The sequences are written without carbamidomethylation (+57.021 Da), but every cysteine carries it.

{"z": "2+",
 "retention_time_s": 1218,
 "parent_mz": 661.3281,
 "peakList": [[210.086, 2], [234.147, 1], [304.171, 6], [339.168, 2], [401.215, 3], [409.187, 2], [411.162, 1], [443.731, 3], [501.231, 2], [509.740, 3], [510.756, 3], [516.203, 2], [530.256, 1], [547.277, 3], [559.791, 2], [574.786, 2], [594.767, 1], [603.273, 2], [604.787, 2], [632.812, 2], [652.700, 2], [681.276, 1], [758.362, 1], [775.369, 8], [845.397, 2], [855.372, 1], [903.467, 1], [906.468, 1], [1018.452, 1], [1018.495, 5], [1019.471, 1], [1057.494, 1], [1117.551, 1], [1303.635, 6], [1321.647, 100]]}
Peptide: GFVDKNNQNASK
Confidence in the match: 99%
Error: -0.4 ppm; Intensity explained: 76%; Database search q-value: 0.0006; Observed mass: 1320.642 Da; Peptide ends: one end was not made by the enzyme; Order taken from the database: Q8-A10, S11-K12
Annotation:
234.147	y2
304.171	b3
401.215	y4-H2O
501.231	y9-NH3++
509.740	y9++
530.256	b5-NH3
547.277	b5
632.812	y11++
775.369	b7
903.467	y8
1018.495	y9
1117.551	y10
1321.647	precursor

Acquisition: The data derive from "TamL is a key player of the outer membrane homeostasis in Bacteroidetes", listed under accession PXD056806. The sample originates from Flavobacterium johnsoniae. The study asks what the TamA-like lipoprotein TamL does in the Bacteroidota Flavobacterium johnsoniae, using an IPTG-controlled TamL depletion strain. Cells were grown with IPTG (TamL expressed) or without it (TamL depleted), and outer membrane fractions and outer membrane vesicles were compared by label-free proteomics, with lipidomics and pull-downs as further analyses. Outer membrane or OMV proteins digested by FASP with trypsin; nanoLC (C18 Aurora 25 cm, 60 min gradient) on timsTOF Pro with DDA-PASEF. Sample conditions: medium: CYE medium. The digest was prepared with trypsin. Instrument = timsTOF Pro.